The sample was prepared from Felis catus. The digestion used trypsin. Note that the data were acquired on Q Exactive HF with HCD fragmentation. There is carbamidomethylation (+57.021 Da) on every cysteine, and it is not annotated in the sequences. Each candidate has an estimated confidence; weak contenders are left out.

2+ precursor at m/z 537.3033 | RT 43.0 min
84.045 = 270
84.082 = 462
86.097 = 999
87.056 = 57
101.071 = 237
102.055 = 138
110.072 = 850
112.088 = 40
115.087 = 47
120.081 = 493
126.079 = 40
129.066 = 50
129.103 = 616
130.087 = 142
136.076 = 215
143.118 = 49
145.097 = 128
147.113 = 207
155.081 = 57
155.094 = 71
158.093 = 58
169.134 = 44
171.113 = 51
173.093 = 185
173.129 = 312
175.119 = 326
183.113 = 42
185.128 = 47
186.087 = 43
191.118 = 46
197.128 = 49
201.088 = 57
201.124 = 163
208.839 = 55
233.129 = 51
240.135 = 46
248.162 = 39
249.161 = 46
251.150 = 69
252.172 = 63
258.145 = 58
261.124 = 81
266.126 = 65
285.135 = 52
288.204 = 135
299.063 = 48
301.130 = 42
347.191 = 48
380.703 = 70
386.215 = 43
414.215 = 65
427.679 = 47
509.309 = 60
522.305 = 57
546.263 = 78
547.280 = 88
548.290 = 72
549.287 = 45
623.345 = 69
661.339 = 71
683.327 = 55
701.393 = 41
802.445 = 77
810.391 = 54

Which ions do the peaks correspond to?
147.113: y1 +K, 347.191: y3 +AE, 623.345: y5 +YI, 380.703: y6^2 +H, 201.124: b2 +SI, 129.103: y1-H2O, 130.087: y1-NH3, 258.145: y2-H2O, 183.113: b2-H2O, 173.129: a2, 414.215: int. LHY, 84.045: imm. E-H2O, 84.082: imm. K-NH3, 86.097: imm. L/I, 102.055: imm. E, 110.072: imm. H, 136.076: imm. Y

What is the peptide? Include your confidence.
SILHYIAEK (0.99)